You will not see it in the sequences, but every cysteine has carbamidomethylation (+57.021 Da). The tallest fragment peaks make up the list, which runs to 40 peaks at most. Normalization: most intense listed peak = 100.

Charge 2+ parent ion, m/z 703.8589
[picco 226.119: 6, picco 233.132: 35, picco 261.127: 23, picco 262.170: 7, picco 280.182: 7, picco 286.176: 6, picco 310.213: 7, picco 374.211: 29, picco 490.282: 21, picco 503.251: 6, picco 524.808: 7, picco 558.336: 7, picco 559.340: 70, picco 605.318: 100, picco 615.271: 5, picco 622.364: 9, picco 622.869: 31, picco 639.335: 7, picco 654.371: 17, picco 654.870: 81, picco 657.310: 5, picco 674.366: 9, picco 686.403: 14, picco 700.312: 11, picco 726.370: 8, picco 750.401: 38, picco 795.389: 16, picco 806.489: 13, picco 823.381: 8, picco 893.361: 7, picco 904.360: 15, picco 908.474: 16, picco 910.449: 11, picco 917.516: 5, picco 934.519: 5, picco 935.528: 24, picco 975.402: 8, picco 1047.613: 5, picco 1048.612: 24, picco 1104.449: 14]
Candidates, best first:
  M[Oxidation]LIEK[Label:2H(4)]DPS[Phospho]LEK[Label:2H(4)] [0.99]
Chemical formula: C57H92[2H]8N13O23PS; Error: +1.2 ppm; Matched intensity: 57%; Backbone bonds with an ion: 5 of 10; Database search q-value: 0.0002; Species: Homo sapiens; Observed mass: 1405.703 Da; Stretches of unproven order: M1-L2, K5-D6, P7-L9, E10-K11
Labelled peaks: a2 at 233.132, b2 at 261.127, y2-H2O at 262.170, y2 at 280.182, b3-CH4SO at 310.213, b3 at 374.211, IEK[Label:2H(4)]D internal at 490.282, b4 at 503.251, y9-H3PO4^2 at 524.808, y5-H3PO4 at 559.340, prec-H3PO4^2 at 654.870, y5 at 657.310, y6-H3PO4 at 674.366, b6-CH4SO at 686.403, b6 at 750.401, y7-H3PO4 at 806.489, y8-H3PO4 at 935.528, y9-H3PO4 at 1048.612

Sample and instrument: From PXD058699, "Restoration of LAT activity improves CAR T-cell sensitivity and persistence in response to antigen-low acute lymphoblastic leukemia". Species: Homo sapiens. Protease used: trypsin. Acquired on Q Exactive HF-X with HCD.